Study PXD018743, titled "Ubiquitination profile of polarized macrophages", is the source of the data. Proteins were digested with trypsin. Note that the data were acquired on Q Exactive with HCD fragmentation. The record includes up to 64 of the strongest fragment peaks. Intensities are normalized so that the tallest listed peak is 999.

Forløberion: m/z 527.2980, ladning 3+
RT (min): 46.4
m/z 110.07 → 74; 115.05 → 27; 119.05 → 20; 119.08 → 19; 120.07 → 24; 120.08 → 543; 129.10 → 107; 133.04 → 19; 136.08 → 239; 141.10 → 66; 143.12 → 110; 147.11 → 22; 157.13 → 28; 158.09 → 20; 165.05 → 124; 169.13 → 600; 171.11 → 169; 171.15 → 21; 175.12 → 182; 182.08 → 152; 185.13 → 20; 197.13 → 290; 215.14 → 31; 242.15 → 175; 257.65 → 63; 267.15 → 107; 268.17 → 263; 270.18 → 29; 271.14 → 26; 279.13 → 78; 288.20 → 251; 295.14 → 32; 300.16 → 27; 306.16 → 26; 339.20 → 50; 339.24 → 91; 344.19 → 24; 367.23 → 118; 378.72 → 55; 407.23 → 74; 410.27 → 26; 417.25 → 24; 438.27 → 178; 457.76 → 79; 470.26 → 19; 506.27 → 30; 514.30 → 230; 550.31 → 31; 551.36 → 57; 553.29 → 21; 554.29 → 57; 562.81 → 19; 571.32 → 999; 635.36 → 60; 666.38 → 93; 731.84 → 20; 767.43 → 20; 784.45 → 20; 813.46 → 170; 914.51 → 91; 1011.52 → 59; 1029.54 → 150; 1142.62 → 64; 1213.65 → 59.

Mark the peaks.
175.12 y1 +R, 288.20 y2 +I, 417.25 y3 +E, 514.30 y4 +P, 257.65 y4 2+, 571.32 y5 +G, 813.46 y6 +K[+114.0429], 407.23 y6 2+, 914.51 y7 +T, 457.76 y7 2+, 1029.54 y8 +D, 1142.62 y9 +L, 1213.65 y10 +A, 197.13 b2 +PV, 268.17 b3 +A, 367.23 b4 +V, 438.27 b5 +A, 551.36 b6 +L, 666.38 b7 +D, 767.43 b8 +T, 158.09 y1-NH3, 554.29 y5-NH3, 1011.52 y8-H2O, 506.27 y8-H2O 2+, 562.81 y9-H2O 2+, 169.13 a2, 339.24 a4, 410.27 a5, 143.12 internal-VA-CO, 157.13 internal-AL-CO, 171.11 internal-VA, 185.13 internal-AL, 242.15 internal-AVA, 270.18 internal-VAV, 300.16 internal-ALD, 344.19 internal-TK[+114.0429]

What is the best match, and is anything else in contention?
  PVAVALDTK[+114.0429]GPEIR [0.99]

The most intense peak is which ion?
Peak m/z 571.32 -> y5: the last 5 residues (GPEIR), charge 1+.

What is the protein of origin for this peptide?
Pyruvate kinase PKM (Pkm, P52480), residues 107 to 120.

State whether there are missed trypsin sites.
No, none.

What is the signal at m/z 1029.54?
At m/z 1029.54: y8, corresponding to the last 8 residues (DTKGPEIR), charge 1+.